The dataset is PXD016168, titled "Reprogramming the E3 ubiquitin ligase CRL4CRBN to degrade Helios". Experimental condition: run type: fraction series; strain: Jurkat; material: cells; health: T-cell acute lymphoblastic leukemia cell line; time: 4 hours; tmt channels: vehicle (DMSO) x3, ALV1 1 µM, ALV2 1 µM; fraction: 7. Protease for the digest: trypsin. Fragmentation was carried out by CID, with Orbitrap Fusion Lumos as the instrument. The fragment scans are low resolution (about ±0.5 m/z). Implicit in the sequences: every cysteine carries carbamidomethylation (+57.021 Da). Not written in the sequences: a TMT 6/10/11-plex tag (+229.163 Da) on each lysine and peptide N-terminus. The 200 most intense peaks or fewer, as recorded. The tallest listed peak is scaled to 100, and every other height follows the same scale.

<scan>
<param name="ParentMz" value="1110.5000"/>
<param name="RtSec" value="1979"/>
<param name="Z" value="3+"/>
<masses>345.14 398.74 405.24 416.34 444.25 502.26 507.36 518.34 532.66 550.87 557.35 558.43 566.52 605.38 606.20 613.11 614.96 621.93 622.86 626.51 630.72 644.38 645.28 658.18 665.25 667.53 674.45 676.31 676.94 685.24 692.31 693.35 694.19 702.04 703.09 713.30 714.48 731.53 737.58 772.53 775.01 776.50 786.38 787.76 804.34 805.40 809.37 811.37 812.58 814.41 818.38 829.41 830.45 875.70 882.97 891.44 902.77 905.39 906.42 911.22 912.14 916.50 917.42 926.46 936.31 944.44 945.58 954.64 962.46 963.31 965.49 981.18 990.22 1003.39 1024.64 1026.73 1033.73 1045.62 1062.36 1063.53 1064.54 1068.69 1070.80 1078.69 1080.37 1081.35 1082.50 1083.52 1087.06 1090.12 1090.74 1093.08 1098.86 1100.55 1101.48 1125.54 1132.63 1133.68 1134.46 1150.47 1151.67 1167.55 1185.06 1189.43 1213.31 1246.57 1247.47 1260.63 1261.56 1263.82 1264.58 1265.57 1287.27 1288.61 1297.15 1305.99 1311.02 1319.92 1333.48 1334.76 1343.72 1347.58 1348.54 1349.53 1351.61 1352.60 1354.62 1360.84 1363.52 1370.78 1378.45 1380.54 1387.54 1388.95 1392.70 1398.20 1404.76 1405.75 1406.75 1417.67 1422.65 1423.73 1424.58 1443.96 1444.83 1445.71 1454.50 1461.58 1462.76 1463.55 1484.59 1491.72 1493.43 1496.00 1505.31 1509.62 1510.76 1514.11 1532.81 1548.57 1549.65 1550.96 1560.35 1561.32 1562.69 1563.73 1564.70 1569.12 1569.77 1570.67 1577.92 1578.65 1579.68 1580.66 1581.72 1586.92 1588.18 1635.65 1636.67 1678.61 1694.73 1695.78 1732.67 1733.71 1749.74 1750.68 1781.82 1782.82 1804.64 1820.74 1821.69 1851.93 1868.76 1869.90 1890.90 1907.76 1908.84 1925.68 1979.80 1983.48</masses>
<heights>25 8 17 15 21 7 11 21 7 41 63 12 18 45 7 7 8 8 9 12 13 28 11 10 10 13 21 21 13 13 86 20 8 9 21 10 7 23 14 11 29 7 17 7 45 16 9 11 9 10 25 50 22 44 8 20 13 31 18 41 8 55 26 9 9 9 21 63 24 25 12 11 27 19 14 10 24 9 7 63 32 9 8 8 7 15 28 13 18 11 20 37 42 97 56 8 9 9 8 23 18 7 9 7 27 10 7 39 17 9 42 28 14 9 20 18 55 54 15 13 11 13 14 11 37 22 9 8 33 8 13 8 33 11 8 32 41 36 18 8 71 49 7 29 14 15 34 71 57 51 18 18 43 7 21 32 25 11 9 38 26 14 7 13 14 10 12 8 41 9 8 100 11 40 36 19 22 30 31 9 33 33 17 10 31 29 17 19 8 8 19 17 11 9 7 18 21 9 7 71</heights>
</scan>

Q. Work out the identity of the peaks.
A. y_3+ +TER 405.24; y_4+ +L 518.34; y_5+ +S 605.38; y_6+ +S 692.31; y_7+ +H 829.41; y_8+ +S 916.50; y_9+ +S 1003.39; y_9++ 502.26; y_10+ +P 1100.55; y_10++ 550.87; y_11+ +C 1260.63; y_12+ +S 1347.58; y_13+ +G 1404.76; y_14+ +G 1461.58; y_15+ +S 1548.57; y_15++ 775.01; y_16+ +S 1635.65; y_16++ 818.38; y_17+ +N 1749.74; y_17++ 875.70; y_18+ +A 1820.74; y_18++ 911.22; y_19+ +S 1907.76; y_19++ 954.64; y_21++ +SA 1033.73; y_22++ +N 1090.74; y_25++ +GTS 1213.31; y_26++ +T 1263.82; y_27++ +C 1343.72; y_28++ +S 1387.54; y_30++ +VL 1493.43; b_1+ +D 345.14; b_2+ +V 444.25; b_3+ +L 557.35; b_4+ +S 644.38; b_5+ +C 804.34; b_6+ +T 905.39; b_7+ +G 962.46; b_8+ +T 1063.53; b_9+ +S 1150.47; b_10+ +N 1264.58; b_11+ +S 1351.61; b_12+ +A 1422.65; b_13+ +S 1509.62; b_14+ +A 1580.66; b_15+ +N 1694.73; b_16+ +S 1781.82; b_16++ 891.44; b_17+ +S 1868.76; b_25++ 1319.92; b_26++ +S 1363.52; b_30++ 1578.65; y_7-H2O+ 811.37; y_10-H2O+ 1082.50; b_5-H2O+ 786.38; b_7-H2O+ 944.44; b_10-H2O+ 1246.57; b_13-H2O+ 1491.72; b_14-H2O+ 1562.69; b_30-H2O++ 1569.12; a_5+ 776.50; b_3+ isotope 558.43; y_5+ isotope 606.20; b_4+ isotope 645.28; y_6+ isotope 693.35; b_5+ isotope 805.40; y_7+ isotope 830.45; b_6+ isotope 906.42; y_8+ isotope 917.42; b_8+ isotope 1064.54; y_10+ isotope 1101.48; b_9+ isotope 1151.67; b_10-H2O+ isotope 1247.47; y_11+ isotope 1261.56; b_10+ isotope 1265.57; b_11+ isotope 1352.60; y_13+ isotope 1405.75; b_12+ isotope 1423.73; y_14+ isotope 1462.76; b_13+ isotope 1510.76; y_15+ isotope 1549.65; b_14+ isotope 1581.72; y_16+ isotope 1636.67; b_15+ isotope 1695.78; y_17+ isotope 1750.68; b_16+ isotope 1782.82; b_17+ isotope 1869.90; y_19+ isotope 1908.84

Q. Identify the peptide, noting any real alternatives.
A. {"DVLSCTGTSNSASANSSGGSCPSSHSSLTER": "99%"}

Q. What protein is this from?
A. Nuclear receptor coactivator 1 (NCOA1, Q15788), residues 656 to 686.

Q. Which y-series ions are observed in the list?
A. y3, y4, y5, y6, y7, y8, y9, y10, y11, y12, y13, y14, y15, y16, y17, y18, y19, y21, y22, y25, y26, y27, y28 and y30.

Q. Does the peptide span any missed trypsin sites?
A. Missed cleavages: none.